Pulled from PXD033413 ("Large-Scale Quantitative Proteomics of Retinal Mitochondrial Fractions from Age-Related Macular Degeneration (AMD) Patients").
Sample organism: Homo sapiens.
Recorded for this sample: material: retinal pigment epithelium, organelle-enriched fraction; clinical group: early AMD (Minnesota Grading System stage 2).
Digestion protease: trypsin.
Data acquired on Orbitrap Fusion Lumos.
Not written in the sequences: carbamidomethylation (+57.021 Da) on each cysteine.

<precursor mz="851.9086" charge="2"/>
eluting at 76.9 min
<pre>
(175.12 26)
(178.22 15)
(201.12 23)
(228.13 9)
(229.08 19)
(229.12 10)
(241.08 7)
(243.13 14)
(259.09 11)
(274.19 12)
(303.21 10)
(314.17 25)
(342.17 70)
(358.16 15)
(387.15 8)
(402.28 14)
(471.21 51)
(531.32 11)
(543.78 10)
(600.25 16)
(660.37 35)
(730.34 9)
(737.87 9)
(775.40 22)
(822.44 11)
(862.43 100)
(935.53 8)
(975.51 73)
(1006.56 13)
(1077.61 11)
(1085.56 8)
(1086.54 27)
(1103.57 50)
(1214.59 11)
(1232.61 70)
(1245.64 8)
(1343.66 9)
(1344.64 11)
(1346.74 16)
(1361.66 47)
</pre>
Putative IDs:
- (+42.01)-ADLEEQLSDEEKVR (secure, 99%)
Molecular formula: C70H115N19O30
Calculated monoisotopic mass: 1701.8057 Da
Bonds covered: 12 of 13
Protein match: F-actin-capping protein subunit alpha-2 (CAPZA2, P47755)
Location: 2-15
Species: Homo sapiens
Measured neutral mass: 1701.803 Da
Residues whose order the peaks leave open: A1-D2
Fragment ions: 175.12: y(1), 201.12: internal LS, 229.08: b(2), 229.12: internal DL, 241.08: internal EE-H2O, 243.13: internal LE, 259.09: internal EE, 274.19: y(2), 314.17: a(3), 342.17: b(3), 358.16: internal DLE, 387.15: internal EEQ, 402.28: y(3), 471.21: b(4), 531.32: y(4), 543.78: y(9)-NH3++, 600.25: b(5), 660.37: y(5), 737.87: y(12)++, 775.40: y(6), 862.43: y(7), 975.51: y(8), 1085.56: y(9)-H2O, 1086.54: y(9)-NH3, 1103.57: y(9), 1214.59: y(10)-H2O, 1232.61: y(10), 1344.64: y(11)-NH3, 1361.66: y(11)